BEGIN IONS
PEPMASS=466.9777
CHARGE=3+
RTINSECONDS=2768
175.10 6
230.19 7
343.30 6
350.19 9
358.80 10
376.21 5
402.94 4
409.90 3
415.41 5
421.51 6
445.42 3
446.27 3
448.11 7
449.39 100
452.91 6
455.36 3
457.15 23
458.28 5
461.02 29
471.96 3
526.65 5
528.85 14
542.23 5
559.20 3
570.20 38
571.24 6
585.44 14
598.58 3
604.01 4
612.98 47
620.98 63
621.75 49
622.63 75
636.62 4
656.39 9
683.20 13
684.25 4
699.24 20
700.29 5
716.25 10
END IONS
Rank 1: (tmt)-LNILPSK(tmt)R
How sure: almost certain, 98%
Mods: a TMT 6/10/11-plex tag on the N-terminus and a TMT 6/10/11-plex tag on K7; Mass error: -0.8 ppm; Bond coverage: 5 of 7; Source protein: Zinc finger and BTB domain-containing protein 18 (Zbtb18, Q9WUK6); Protein's organism: Mus musculus; Observed mass: 1397.911 Da
Peak annotations: 612.98 b7^2 | 570.20 b3 | 461.02 precursor-18^3 | 457.15 b2 | 699.24 y4-17 | 528.85 y7^2 | 683.20 b4 | 358.80 y4^2 | 716.25 y4 | 350.19 y4-17^2 or y4-18^2 | 343.30 b1 | 175.10 y1 | 571.24 b3 iso1 | 700.29 y4-17 iso1 | 458.28 b2 iso1 | 415.41 y5^2 | 542.23 a3 | 684.25 b4 iso1 | 471.96 y6^2

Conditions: The sample derives from Mus musculus. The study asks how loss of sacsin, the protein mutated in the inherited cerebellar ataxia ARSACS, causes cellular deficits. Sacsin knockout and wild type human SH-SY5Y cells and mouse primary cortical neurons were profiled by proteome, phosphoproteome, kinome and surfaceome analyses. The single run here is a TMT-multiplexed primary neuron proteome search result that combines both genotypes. Enzymatic digestion was performed using trypsin. Fragmentation mode: CID. Low-resolution MS/MS; allow 0.5 m/z on fragment masses.